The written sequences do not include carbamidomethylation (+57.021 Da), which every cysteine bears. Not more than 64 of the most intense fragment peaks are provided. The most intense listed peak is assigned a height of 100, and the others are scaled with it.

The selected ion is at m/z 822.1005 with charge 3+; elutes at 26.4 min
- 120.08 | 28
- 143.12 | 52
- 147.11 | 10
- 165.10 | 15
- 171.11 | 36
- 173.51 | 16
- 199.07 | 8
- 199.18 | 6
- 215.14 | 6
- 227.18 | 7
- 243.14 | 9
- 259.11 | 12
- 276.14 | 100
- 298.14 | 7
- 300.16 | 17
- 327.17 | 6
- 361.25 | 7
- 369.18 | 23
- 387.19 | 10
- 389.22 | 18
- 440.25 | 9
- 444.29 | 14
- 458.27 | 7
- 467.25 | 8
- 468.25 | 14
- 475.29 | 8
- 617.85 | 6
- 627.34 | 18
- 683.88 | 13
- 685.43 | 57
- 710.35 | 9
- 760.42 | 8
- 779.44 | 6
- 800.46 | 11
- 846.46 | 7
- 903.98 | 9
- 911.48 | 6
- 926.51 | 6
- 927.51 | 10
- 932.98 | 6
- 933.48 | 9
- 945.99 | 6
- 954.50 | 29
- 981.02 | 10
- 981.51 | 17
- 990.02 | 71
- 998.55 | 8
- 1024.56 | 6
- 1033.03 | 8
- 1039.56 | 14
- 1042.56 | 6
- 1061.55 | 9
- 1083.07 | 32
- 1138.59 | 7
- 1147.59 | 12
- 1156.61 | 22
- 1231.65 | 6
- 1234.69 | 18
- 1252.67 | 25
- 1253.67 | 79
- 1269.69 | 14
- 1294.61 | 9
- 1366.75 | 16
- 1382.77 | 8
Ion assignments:
147.11 → y1
361.25 → y3
475.29 → y4
685.43 → y6
800.46 → y7
1042.56 → y9
1156.61 → y10
1269.69 → y11
1382.77 → y12
760.42 → y13++
846.46 → y15++
903.98 → y16++
954.50 → y17++
990.02 → y18++
1039.56 → y19++
1083.07 → y20++
1147.59 → y21++
171.11 → b2
300.16 → b3
387.19 → b4
458.27 → y4-NH3
1024.56 → y9-H2O
1138.59 → y10-H2O
1252.67 → y11-NH3
945.99 → y17-NH3++
981.02 → y18-H2O++
981.51 → y18-NH3++
369.18 → b4-H2O
468.25 → b5-H2O
143.12 → a2
199.18 → LL-CO internal
215.14 → TI internal
227.18 → LL internal
243.14 → LE internal
Proposed peptide: GLESVATDATHLLNNQDPLNTIK - confident
Theoretical neutral mass: 2463.2605 Da; Precursor mass error: +7.8 ppm; Explained intensity: 55%; Protein: Sulfite reductase [NADPH] subunit beta (MET5, P47169); Residues: 40-62; Organism: Saccharomyces cerevisiae

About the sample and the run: Sampled organism(s): Saccharomyces cerevisiae. Enzyme used for proteolysis: trypsin. Ion dissociation was performed by HCD.